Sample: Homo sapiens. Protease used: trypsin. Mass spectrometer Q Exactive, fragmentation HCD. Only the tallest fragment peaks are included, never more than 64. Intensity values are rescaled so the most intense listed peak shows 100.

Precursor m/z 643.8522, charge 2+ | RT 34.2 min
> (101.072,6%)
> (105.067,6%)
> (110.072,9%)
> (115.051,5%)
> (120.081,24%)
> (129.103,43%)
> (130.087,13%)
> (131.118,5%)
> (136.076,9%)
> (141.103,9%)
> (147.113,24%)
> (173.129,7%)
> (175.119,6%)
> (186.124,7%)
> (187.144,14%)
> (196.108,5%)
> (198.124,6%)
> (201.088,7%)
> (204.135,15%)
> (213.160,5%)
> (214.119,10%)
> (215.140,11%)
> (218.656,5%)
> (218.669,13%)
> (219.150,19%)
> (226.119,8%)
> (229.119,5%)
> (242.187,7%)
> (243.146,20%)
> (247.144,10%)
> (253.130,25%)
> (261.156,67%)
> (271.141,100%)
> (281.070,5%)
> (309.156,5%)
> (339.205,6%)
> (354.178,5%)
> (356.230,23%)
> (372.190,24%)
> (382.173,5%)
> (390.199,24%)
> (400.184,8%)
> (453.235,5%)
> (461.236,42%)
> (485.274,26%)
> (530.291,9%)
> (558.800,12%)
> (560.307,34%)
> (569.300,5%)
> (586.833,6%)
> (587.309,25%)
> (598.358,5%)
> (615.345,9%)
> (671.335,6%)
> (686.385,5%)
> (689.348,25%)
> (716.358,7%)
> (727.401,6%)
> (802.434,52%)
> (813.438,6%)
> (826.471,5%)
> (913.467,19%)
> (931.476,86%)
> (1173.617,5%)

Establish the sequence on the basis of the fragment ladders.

Converting the precursor at m/z 643.8522 (2+) to neutral mass gives 1285.690 Da.

y ladder, read from the C-terminal end, beginning with water plus a proton (19.018):
y1 147.113: +128.095 = K
y2 204.135: +57.022 = G
y3 261.156: +57.021 = G
y4 390.199: +129.043 = E
y5 461.236: +71.037 = A
y6 560.307: +99.071 = V
y7 689.348: +129.041 = E
y8 802.434: +113.086 = L/I
y9 931.476: +129.042 = E
y(n) 1173.617: +242.141 = a gap that fits E + L/I, or K + N (order open)
Spacing between the final y ion and MH+: 113.08 = L/I

b ions read from the N-terminal end; the starting point is a proton (1.007):
b(n) 356.230: +355.223 = an unresolved gap
b(n) 485.274: +129.044 = E
b(n) 598.358: +113.084 = L/I
b(n) 727.401: +129.043 = E
b(n) 826.471: +99.070 = V

From these steps alone: L(242.141 Da)ELEVAEGGK. Leu and Ile weigh the same, so both are written L.

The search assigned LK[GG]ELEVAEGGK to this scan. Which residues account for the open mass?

Gap 242.141 -> K[GG] (242.138)
Peptide mass: 1285.688 Da (calculated).

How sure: 99%
Identified fragments: y1 (147.113), y2 (204.135), y3 (261.156), y4 (390.199), y5 (461.236), y6 (560.307), y7 (689.348), y8 (802.434), y9 (931.476), y10 (1173.617), y10++ (587.309), b2 (356.230), b3 (485.274), b4 (598.358), b5 (727.401), b6 (826.471), y1-H2O (129.103), y1-NH3 (130.087), y2-H2O (186.124), y3-H2O (243.146), y4-H2O (372.190), y7-H2O (671.335), y9-H2O (913.467), b2-NH3 (339.205), int. GG (115.051), int. AE (201.088), int. EV (229.119)